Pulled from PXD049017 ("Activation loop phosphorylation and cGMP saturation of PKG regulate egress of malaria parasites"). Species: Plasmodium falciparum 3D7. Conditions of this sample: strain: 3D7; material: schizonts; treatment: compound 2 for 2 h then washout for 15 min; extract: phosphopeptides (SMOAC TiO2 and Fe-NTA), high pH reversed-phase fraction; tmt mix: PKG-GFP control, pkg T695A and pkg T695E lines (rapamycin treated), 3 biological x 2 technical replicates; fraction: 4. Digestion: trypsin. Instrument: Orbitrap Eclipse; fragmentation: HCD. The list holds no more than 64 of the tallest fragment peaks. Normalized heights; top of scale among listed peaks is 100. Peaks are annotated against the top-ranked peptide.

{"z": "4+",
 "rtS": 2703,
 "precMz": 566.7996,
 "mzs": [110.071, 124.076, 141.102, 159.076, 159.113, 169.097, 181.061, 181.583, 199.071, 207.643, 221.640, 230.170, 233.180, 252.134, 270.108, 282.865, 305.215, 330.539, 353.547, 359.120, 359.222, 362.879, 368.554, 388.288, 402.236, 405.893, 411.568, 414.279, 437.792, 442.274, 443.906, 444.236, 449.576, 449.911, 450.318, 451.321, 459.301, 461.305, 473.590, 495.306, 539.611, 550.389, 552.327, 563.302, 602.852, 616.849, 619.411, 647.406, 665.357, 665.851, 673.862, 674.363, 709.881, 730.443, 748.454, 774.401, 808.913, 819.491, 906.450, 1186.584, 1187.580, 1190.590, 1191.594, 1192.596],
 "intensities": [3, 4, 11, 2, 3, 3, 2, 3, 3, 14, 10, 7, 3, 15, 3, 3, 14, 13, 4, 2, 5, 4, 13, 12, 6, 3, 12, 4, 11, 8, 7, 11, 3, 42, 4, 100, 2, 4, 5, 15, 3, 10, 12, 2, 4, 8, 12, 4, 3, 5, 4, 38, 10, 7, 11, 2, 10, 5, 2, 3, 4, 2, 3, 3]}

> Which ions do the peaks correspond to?
ion	m/z
imm H	110.071
b1++	221.640
intact tag	305.215
b3+++	330.539
int DNE	359.120
b4+++	368.554
b5+++	411.568
a1	414.279
b2++	437.792
b1	442.274
b6+++	449.911
y1	451.321
b7+++	473.590
b3++	495.306
y2	550.389
b4++	552.327
b5++	616.849
y3-H3PO4	619.411
b6-H2O++	665.357
b6-NH3++	665.851
b6++	674.363
b7++	709.881
y4-H3PO4	748.454
b8++	774.401
b9-H3PO4++	808.913
y5-H3PO4	819.491

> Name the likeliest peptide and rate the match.
(tmtpro)-HK(tmtpro)DNEDAES(ph)VK(tmtpro)
Certainty: confident, 99%